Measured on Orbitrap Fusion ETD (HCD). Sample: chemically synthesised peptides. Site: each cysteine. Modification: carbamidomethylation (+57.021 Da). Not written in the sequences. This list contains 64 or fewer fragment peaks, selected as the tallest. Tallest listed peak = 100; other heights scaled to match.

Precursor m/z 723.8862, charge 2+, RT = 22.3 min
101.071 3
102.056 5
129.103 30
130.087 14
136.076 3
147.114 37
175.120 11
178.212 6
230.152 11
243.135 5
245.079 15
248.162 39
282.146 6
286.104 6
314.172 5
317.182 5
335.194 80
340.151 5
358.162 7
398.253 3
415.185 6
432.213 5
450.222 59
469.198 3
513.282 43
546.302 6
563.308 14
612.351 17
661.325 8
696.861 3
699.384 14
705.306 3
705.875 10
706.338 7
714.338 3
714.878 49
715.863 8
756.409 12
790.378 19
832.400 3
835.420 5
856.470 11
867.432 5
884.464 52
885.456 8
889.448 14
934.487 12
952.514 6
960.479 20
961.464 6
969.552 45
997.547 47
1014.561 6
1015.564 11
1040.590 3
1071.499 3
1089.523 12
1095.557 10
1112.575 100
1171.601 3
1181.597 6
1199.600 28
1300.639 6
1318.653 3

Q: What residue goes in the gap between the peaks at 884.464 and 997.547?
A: Peak-to-peak difference 113.083; matches leucine or isoleucine (L/I), residue mass 113.084.

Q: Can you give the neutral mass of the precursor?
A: A neutral mass of 1445.758 Da follows from (m/z − 1.00728) × 2.

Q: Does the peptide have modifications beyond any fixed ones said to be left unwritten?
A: Yes. Reportable: deamidation on N10.

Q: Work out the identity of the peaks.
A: y(1) +K at 147.114; y(2) +T at 248.162; y(3) +S at 335.194; y(4) +N[Deamidated] at 450.222; y(5) +L at 563.308; y(8) +SGQ at 835.420; y(9) +V at 934.487; b(3) +RLQ at 398.253; b(4) +D at 513.282; b(5) +V at 612.351; b(6) +S at 699.384; b(7) +G at 756.409; b(8) +Q at 884.464; b(9) +L at 997.547; b(10) +N[Deamidated] at 1112.575; b(11) +S at 1199.600; y(1)-H2O at 129.103; y(1)-NH3 at 130.087; y(2)-H2O at 230.152; y(3)-H2O at 317.182; y(4)-H2O at 432.213; b(8)-NH3 at 867.432; b(10)-NH3 at 1095.557; b(11)-H2O at 1181.597; a(8) at 856.470; a(9) at 969.552; a(11) at 1171.601; precursor-H2O(2+) at 714.878; Imm-Q at 101.071; b(8) 13C at 885.456

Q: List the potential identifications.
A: RLQDVSGQLN[Deamidated]STK - 0.99

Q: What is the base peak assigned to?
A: Peak m/z 1112.575 -> b(10): the first 10 residues (RLQDVSGQLN), charge 1+.

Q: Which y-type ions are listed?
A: y1, y2, y3, y4, y5, y8 and y9.